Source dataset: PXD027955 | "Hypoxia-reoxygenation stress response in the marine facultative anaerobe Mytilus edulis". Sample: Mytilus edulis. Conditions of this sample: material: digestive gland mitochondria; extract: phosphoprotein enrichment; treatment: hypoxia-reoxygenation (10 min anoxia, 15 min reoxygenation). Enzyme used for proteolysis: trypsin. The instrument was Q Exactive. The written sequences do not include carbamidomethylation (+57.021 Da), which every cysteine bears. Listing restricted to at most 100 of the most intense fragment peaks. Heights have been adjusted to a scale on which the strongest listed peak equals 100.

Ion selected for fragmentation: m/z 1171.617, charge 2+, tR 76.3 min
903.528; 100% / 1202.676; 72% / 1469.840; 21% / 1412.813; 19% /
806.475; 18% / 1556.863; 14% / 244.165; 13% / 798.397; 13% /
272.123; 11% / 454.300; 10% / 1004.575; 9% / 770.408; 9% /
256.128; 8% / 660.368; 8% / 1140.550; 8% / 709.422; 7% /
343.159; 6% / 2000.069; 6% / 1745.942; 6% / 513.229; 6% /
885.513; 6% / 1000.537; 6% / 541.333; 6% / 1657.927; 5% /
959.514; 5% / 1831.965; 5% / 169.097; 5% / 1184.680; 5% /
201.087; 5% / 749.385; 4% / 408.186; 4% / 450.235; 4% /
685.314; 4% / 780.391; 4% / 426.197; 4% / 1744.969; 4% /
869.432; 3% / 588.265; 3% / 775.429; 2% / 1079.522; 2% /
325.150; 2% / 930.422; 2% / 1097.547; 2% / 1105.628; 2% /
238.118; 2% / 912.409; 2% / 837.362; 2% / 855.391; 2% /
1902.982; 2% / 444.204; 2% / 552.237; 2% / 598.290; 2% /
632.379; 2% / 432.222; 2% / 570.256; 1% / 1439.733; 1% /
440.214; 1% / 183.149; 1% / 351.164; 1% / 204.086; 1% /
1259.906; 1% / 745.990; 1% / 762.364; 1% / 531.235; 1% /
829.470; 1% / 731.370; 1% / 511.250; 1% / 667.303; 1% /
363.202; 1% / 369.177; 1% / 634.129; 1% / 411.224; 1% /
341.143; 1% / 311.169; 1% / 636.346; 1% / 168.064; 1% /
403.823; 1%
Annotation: y2 (244.165) | y4 (454.300) | y5 (541.333) | y7 (709.422) | y8 (806.475) | y9 (903.528) | y10 (1004.575) | y11 (1105.628) | y12 (1202.676) | y14 (1412.813) | y15 (1469.840) | y16 (1556.863) | y17 (1657.927) | y19 (1831.965) | y21 (2000.069) | y21++ (1000.537) | b2 (201.087) | b3 (272.123) | b4 (343.159) | b5 (440.214) | b6 (511.250) | b8 (685.314) | b11 (930.422) | b13 (1140.550) | y9-H2O (885.513) | b4-H2O (325.150) | b8-H2O (667.303) | b10-H2O (855.391) | b11-H2O (912.409) | int AP (169.097) | int PAS-H2O (238.118) | int PAS (256.128) | int AAPA (311.169) | int PPPA (363.202) | int EAAP (369.177) | int PPPAS (450.235)
First choice: AEAAPASSTSGPIPTTPPPASPLPK, 99%
Formula: C104H168N26O35 | Explained intensity: 77% | Bonds covered: 18 of 24 | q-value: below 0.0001 | Organism: Mytilus edulis | Stretches of unproven order: A1-E2, P12-I13, P19-A20, P22-L23, P24-K25